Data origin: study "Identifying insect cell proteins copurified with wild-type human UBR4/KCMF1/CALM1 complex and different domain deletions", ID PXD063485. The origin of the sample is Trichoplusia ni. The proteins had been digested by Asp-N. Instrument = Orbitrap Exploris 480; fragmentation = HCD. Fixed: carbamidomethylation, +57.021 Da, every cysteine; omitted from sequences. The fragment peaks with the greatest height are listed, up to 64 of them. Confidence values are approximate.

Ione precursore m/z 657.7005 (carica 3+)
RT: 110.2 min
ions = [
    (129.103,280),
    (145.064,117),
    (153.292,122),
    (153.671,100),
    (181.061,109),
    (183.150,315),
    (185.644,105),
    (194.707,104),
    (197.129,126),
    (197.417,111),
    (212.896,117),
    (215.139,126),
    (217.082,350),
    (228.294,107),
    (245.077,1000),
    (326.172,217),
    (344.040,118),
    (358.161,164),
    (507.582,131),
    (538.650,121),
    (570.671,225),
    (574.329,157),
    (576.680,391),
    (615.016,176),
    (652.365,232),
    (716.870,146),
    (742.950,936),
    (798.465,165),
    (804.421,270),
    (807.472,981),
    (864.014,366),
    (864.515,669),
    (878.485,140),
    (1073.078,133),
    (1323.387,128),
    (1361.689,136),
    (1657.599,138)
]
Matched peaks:
ion	m/z
y_5	574.33
y_7	804.42
y_13(2+)	742.95
y_14(2+)	807.47
y_14(3+)	538.65
y_15(2+)	864.01
b_2	245.08
b_3	358.16
y_14-18(2+)	798.47
a_2	217.08
int(LT-18)	197.13
int(LT)	215.14
y_15(2+) isotope	864.52
Proposed peptide: DEIEGLKRLLTETLGRQ
Confidence: 0.90
Modifications: none
Chemical formula: C84H147N25O29
Theoretical neutral mass: 1970.0797 Da
Precursor mass error: +0.0 ppm
Backbone bonds with an ion: 5 of 16
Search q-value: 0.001
Precursor neutral mass: 1970.080 Da
Order not fixed by the main ion series: D1-E2, G5-L10, T11-E12, T13-Q17